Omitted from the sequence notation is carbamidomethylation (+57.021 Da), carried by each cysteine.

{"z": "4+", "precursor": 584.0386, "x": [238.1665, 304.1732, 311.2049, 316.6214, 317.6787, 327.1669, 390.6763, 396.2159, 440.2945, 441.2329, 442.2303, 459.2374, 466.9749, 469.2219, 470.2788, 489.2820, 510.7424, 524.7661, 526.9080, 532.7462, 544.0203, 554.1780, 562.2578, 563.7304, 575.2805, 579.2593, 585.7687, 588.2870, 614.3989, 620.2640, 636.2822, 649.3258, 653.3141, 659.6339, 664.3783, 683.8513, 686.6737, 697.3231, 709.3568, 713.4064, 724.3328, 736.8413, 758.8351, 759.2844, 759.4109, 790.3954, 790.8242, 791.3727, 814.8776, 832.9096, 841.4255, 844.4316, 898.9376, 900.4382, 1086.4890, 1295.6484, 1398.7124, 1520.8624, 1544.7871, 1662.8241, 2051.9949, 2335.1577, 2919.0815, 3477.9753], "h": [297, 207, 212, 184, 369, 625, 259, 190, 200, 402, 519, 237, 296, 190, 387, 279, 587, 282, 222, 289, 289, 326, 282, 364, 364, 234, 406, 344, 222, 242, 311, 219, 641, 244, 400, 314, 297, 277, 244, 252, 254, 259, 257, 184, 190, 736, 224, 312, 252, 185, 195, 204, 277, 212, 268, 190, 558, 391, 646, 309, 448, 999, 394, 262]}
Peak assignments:
614.3989: y5
1295.6484: y10
304.1732: b2
441.2329: b3
653.3141: b5
327.1669: b5^2
469.2219: b7^2
440.2945: y4-H2O
1662.8241: y13-H2O
636.2822: b5-NH3
510.7424: b8-H2O^2
Candidate peptides:
1) RFHPDHFTCTFCLRPLTK - 90%
Elemental formula: C105H157N31O26S2
Monoisotopic mass: 2332.1357 Da
Intensity explained: 19%
Cleavages seen: 6 of 17
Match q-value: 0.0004
Protein match: Transforming growth factor beta-1-induced transcript 1 protein (Tgfb1i1, Q62219)
Taxon: Mus musculus
Observed mass: 2332.125 Da

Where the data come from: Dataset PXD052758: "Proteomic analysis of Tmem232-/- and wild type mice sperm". Origin (species): Mus musculus. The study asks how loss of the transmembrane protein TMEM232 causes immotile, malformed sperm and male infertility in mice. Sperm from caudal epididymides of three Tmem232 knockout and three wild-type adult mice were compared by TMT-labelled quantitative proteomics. The protease used was trypsin. Acquired on timsTOF Pro. The software merged each recognised isotope cluster into one peak at charge 1.